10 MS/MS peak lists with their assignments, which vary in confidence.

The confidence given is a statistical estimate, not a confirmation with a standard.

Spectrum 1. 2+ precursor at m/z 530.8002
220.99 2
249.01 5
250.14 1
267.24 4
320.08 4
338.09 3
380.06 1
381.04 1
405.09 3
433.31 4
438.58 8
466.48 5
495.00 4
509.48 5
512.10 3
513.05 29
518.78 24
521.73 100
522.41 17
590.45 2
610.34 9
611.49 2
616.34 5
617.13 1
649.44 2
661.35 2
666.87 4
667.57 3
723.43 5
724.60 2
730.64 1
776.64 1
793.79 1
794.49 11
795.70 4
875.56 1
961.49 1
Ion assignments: 610.34 [y6], 723.43 [y7], 794.49 [y8], 466.48 [y9^2+], 267.24 [b2], 338.09 [b3], 249.01 [b2-H2O], 320.08 [b3-H2O], 433.31 [b4-H2O], 521.73 [prec-H2O^2+], 611.49 [y6 13C], 724.60 [y7 13C]
Plausible peptides:
- EHALTSGTIK[+4.0251] - 99%
Share of listed intensity explained: 55%
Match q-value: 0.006
Observed mass: 1059.586 Da

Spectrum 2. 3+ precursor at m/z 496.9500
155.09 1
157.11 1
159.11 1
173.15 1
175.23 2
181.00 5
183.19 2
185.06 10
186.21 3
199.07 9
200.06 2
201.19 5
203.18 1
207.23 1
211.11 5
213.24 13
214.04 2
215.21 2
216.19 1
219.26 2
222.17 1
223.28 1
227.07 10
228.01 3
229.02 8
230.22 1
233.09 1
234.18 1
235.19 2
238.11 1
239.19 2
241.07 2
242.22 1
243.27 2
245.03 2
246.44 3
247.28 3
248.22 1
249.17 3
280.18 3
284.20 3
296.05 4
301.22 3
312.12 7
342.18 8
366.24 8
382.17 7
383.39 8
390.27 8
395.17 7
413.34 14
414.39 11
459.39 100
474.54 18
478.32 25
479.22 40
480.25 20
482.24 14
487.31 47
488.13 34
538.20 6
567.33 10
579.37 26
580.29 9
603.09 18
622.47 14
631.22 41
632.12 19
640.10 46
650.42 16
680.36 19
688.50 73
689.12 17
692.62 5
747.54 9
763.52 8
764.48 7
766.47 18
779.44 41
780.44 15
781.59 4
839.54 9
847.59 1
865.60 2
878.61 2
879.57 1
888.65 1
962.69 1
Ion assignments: nothing assigned
Plausible peptides: no peptide assigned
Observed mass: 1487.828 Da

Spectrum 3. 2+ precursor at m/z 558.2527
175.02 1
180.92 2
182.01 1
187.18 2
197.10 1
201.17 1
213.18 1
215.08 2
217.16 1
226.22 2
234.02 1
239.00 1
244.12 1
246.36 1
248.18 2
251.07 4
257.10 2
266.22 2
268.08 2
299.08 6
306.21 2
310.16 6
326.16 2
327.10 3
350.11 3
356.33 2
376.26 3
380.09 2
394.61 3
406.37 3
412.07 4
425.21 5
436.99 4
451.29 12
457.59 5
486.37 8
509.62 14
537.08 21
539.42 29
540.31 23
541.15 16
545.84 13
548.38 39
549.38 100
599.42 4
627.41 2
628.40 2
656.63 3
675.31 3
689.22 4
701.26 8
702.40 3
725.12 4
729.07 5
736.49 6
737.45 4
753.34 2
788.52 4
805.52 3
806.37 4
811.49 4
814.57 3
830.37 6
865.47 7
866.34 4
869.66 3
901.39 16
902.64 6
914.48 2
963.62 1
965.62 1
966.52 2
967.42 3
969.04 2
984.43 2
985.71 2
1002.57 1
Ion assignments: 310.16 [y2], 425.21 [y3], 701.26 [y5], 830.37 [y6], 901.39 [y7], 451.29 [y7^2+], 215.08 [b2], 806.37 [b7], 549.38 [prec-H2O^2+], 702.40 [y5 13C]
Plausible peptides:
- LTAEEM[+15.9949]DER[+6.0201] - 99%
Share of listed intensity explained: 33%
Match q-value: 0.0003
Observed mass: 1114.491 Da

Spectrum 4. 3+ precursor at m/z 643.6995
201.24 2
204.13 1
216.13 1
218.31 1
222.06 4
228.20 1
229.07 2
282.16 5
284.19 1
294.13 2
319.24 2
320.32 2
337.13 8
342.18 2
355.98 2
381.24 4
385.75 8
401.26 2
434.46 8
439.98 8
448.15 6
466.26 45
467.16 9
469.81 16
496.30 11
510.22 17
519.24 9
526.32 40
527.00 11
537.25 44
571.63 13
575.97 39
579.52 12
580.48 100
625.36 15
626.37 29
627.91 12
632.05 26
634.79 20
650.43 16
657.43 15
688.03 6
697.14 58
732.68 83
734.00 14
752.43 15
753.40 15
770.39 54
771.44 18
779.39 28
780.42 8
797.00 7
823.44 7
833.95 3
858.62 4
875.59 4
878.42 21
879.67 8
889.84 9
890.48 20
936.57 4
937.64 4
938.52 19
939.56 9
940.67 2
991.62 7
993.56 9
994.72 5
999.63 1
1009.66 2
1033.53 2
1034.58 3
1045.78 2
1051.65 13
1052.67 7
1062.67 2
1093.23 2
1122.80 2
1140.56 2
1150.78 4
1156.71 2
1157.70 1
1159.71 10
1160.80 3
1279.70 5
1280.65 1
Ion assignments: 222.06 [y2], 337.13 [y3], 466.26 [y4], 537.25 [y5], 650.43 [y6], 779.39 [y7], 878.42 [y8], 439.98 [y8^2+], 991.62 [y9], 496.30 [y9^2+], 1062.67 [y10], 1159.71 [y11], 580.48 [y11^2+], 657.43 [b6], 770.39 [b7], 385.75 [b7^2+], 938.52 [b9], 469.81 [b9^2+], 1051.65 [b10], 526.32 [b10^2+], 1150.78 [b11], 575.97 [b11^2+], 1279.70 [b12], 697.14 [b13^2+], 732.68 [b14^2+], 797.00 [b15^2+], 890.48 [b17^2+], 448.15 [y4-H2O], 519.24 [y5-H2O], 627.91 [y12-H2O^2+], 752.43 [b7-H2O], 753.40 [b7-NH3], 1034.58 [b10-NH3], 688.03 [b13-H2O^2+], 467.16 [y4 13C], 771.44 [b7 13C], 780.42 [y7 13C], 939.56 [b9 13C], 1052.67 [b10 13C], 1160.80 [y11 13C], 1280.65 [b12 13C]
Plausible peptides:
- QLSQSLLPAIVELAEDAK[+4.0251] - 99%
Share of listed intensity explained: 75%
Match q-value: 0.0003
Observed mass: 1928.077 Da

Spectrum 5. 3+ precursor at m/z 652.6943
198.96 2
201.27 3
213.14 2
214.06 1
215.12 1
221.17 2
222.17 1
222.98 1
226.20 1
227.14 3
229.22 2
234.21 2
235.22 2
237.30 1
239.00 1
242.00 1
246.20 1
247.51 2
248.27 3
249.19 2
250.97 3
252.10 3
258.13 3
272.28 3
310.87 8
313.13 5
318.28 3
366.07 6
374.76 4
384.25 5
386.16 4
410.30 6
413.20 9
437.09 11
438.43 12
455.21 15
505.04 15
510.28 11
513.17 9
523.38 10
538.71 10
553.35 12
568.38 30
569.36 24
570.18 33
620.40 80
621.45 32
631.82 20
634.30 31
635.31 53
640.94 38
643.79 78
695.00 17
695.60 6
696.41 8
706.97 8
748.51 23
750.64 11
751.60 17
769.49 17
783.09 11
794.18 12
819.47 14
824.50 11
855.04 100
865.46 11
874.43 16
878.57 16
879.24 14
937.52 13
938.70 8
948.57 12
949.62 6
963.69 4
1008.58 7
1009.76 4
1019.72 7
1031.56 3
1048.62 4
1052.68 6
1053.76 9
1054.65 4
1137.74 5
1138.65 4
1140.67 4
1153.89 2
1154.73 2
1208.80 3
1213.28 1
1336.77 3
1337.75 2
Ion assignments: 523.38 [y5], 620.40 [y6], 310.87 [y6^2+], 748.51 [y7], 374.76 [y7^2+], 819.47 [y8], 410.30 [y8^2+], 948.57 [y9], 510.28 [y10^2+], 695.00 [y13^2+], 751.60 [y14^2+], 313.13 [b3], 384.25 [b4], 455.21 [b5], 568.38 [b6], 696.41 [b7], 824.50 [b8], 937.52 [b9], 1008.58 [b10], 505.04 [b10^2+], 1137.74 [b11], 1208.80 [b12], 1336.77 [b13], 621.45 [y6 13C], 938.70 [b9 13C], 949.62 [y9 13C], 1009.76 [b10 13C], 1138.65 [b11 13C], 1337.75 [b13 13C]
Plausible peptides:
- ALQAAIQQLAEAQPEATAK[+4.0251] - 99%
Share of listed intensity explained: 36%
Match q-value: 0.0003
Observed mass: 1955.061 Da

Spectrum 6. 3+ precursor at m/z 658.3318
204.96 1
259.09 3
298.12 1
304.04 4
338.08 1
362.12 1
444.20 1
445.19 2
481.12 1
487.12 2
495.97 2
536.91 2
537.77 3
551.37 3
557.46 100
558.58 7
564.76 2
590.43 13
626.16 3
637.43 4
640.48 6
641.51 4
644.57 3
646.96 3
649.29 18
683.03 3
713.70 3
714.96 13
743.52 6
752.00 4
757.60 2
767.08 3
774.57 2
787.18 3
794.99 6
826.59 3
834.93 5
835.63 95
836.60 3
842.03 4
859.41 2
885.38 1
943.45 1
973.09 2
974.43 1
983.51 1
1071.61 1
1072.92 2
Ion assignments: 644.57 [y12^2+], 743.52 [y14^2+], 787.18 [y15^2+], 835.63 [y16^2+], 590.43 [y17^3+], 304.04 [b3], 826.59 [y16-H2O^2+]
Plausible peptides:
- GFVPSPTSQPGGHESLVDR[+6.0201] - 65%
Observed mass: 1971.974 Da

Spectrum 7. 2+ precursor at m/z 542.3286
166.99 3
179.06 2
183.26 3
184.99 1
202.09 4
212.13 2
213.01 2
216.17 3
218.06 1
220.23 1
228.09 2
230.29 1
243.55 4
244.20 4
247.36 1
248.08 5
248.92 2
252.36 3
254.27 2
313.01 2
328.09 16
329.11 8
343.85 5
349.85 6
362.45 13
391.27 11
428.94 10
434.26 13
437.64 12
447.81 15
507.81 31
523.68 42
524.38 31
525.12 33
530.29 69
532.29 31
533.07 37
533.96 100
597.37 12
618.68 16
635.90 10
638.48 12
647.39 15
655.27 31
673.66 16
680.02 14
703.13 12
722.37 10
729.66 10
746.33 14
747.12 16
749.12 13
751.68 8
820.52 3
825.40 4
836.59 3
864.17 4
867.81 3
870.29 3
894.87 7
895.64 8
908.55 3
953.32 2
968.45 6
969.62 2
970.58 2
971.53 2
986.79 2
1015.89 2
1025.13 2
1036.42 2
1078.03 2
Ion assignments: nothing assigned
Plausible peptides: unknown
Observed mass: 1082.643 Da

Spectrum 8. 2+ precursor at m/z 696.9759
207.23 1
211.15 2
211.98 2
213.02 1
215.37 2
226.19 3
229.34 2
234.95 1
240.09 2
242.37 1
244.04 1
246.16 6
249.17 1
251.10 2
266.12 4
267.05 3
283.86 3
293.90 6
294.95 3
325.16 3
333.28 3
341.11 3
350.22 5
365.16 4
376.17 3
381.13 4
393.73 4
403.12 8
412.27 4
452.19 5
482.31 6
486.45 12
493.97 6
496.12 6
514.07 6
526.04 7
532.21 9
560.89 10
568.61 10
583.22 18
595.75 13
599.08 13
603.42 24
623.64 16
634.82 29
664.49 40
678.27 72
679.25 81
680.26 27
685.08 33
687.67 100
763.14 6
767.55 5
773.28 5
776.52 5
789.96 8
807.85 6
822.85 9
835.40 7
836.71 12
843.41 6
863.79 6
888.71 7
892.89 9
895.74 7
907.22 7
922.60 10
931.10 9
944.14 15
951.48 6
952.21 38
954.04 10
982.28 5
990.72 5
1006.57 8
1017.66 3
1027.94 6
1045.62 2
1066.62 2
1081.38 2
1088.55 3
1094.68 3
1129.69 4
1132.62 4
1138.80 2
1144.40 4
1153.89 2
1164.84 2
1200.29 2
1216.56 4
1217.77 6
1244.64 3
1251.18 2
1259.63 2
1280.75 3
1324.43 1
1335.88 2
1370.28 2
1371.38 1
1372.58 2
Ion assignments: nothing assigned
Plausible peptides: no peptide assigned
Observed mass: 1391.937 Da

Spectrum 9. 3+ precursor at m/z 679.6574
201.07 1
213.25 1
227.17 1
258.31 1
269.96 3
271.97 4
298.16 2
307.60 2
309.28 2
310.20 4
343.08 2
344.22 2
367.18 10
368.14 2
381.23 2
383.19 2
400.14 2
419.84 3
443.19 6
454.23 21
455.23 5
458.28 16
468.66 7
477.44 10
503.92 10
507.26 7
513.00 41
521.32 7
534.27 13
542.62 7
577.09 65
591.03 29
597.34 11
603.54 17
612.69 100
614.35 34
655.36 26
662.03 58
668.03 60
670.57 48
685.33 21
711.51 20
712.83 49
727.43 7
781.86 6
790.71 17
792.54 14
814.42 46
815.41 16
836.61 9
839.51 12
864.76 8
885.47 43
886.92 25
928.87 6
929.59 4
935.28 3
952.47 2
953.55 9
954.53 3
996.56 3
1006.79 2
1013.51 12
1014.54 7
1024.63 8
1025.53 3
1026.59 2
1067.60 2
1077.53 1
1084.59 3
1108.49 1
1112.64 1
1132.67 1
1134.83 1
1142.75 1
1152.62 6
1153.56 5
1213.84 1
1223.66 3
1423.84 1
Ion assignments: 507.26 [y4], 885.47 [y7], 443.19 [y7^2+], 1013.51 [y8], 1084.59 [y9], 792.54 [y14^2+], 454.23 [b5], 953.55 [b10], 477.44 [b10^2+], 1024.63 [b11], 513.00 [b11^2+], 1152.62 [b12], 577.09 [b12^2+], 503.92 [b11-H2O^2+], 455.23 [b5 13C], 954.53 [b10 13C], 1014.54 [y8 13C], 1025.53 [b11 13C], 1153.56 [b12 13C]
Plausible peptides:
- LGLAVEGPSEAKMSC[+57.0215]MDNK - 25%
Observed mass: 2035.950 Da

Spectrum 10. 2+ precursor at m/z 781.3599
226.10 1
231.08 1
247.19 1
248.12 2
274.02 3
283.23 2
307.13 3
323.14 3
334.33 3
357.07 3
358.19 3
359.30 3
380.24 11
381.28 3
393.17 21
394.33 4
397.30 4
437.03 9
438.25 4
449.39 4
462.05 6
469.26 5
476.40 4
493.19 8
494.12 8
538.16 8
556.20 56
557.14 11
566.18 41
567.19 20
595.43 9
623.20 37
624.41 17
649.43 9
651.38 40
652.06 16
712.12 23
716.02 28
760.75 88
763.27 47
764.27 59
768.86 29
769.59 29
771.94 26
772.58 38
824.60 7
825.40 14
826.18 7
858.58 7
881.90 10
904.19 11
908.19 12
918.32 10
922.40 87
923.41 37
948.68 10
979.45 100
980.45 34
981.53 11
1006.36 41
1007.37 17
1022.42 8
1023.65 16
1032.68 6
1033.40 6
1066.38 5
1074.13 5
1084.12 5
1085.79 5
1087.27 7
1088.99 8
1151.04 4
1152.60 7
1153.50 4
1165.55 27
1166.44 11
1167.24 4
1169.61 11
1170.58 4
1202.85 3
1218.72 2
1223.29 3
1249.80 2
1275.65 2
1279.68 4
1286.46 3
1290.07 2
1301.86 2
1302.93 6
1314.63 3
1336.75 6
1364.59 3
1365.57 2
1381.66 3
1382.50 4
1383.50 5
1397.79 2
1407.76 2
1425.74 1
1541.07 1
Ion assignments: 393.17 [y3], 556.20 [y4], 825.40 [y7], 922.40 [y8], 979.45 [y9], 1165.55 [y10], 1279.68 [y11], 226.10 [b3], 283.23 [b4], 1006.36 [b11], 1169.61 [b12], 1381.66 [b14], 538.16 [y4-H2O], 380.24 [b5-NH3], 566.18 [b6-NH3], 623.20 [b7-NH3], 1364.59 [b14-NH3], 772.58 [prec-H2O^2+], 381.28 [b5-NH3 13C], 394.33 [y3 13C], 557.14 [y4 13C], 567.19 [b6-NH3 13C], 923.41 [y8 13C], 980.45 [y9 13C], 1007.37 [b11 13C], 1166.44 [y10 13C], 1170.58 [b12 13C], 1365.57 [b14-NH3 13C]
Plausible peptides:
- GPAGNWGPPGDYPDR[+6.0201] - 99%
Share of listed intensity explained: 48%
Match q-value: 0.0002
Observed mass: 1560.705 Da

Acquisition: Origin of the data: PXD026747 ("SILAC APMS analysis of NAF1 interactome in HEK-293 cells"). The specimen is from Homo sapiens. Affinity purification of GFP-tagged H/ACA RNP proteins (NAF1, NHP2, GAR1) from inducible HEK293 cells with SILAC labelling against control cells without the tagged protein. The aim is to map the interactome and the assembly intermediates of box H/ACA RNPs. Enzyme: trypsin. Mass spectrometer: LTQ Orbitrap Elite. Fragment m/z values are accurate only to about 0.5.